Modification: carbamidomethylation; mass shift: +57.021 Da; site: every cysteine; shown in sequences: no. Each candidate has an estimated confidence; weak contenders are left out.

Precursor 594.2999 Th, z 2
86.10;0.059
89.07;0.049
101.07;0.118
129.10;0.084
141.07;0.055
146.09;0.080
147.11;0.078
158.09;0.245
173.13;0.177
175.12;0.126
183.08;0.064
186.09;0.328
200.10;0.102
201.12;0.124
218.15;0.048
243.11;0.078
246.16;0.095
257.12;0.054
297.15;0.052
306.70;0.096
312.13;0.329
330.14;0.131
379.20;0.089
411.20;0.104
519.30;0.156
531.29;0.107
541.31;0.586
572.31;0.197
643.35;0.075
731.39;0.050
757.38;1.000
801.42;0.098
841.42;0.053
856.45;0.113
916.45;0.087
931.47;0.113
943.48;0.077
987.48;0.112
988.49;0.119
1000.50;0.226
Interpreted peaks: 175.12 is y1 +R, 246.16 is y2 +A, 572.31 is y6, 643.35 is y7 +A, 801.42 is y9 +GT, 916.45 is y10 +D, 987.48 is y11 +A, 201.12 is b2 +SL, 158.09 is y1-NH3, 173.13 is a2, 86.10 is imm. L/I, 988.49 is y11 M+1
Interpretation: SLADGTAPAASAR [probable]
Chemical formula: C48H82N16O19; Theoretical neutral mass: 1186.5942 Da; Bond coverage: 7 of 12; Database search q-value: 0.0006; Protein match: Peptidase/hydrolase (RAM_39340, A0A9R0UCZ7); Protein positions: 320-332; Taxon: Amycolatopsis mediterranei; Neutral mass: 1186.585 Da; Order not fixed by the main ion series: S1-L2, G5-T6, P8-S11
Likely also present: NAGSVPEGVEAR, 2+, precursor 593.30. Ions: 186.09 is b2, 243.11 is b3, 330.14 is b4, 531.29 is y5, 757.38 is y7, 856.45 is y8, 943.48 is y9, 1000.50 is y10

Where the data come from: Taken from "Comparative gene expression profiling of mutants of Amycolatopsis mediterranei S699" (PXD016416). The sample analysed here came from Amycolatopsis mediterranei S699. Recorded for this sample: material: cells. Enzyme: trypsin. Data were collected on Q Exactive.